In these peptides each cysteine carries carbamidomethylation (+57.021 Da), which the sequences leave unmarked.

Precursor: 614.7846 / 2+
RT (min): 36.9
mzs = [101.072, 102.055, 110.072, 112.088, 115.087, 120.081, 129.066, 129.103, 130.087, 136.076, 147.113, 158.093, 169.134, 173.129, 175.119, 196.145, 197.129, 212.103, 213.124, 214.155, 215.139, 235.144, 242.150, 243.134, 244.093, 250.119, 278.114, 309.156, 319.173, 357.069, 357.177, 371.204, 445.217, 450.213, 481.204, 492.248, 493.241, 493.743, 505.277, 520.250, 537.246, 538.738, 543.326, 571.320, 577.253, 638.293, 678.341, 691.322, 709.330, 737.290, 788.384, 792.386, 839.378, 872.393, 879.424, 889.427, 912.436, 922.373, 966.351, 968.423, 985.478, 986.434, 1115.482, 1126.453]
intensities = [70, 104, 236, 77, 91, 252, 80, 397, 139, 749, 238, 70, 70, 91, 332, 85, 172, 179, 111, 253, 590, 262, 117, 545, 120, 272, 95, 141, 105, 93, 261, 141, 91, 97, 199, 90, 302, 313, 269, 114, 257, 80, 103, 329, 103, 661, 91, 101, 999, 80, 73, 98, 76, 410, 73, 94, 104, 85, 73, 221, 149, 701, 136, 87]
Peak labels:
y1: 175.119
y3: 319.173
y4: 450.213
y5: 537.246
y6: 638.293
y7: 709.330
y8: 872.393
y9: 986.434
y10: 1115.482
b2: 243.134
b3: 357.177
y1-NH3: 158.093
y7-H2O: 691.322
y9-H2O: 968.423
a2: 215.139
internal-EN: 244.093
internal-NY-CO: 250.119
internal-NY: 278.114
E immonium: 102.055
R-NH3 immonium: 112.088
Y immonium: 136.076
Peptide: LENYATSMGSR (confidence 0.99)
PTMs: none
Molecular formula: C50H81N15O19S
Calculated monoisotopic mass: 1227.5554 Da
Precursor error: -0.6 ppm
Matched intensity: 52%
Cleavages seen: 9 of 10
Protein: T-complex protein 1 subunit alpha (TCP1, P17987)
Position in protein: 423-433
Organism: Homo sapiens

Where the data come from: Sample source (organism): Homo sapiens. Conditions of this sample: material: bladder tissue; method: LC-MS/MS, Q Exactive HF. Fragmentation technique: HCD.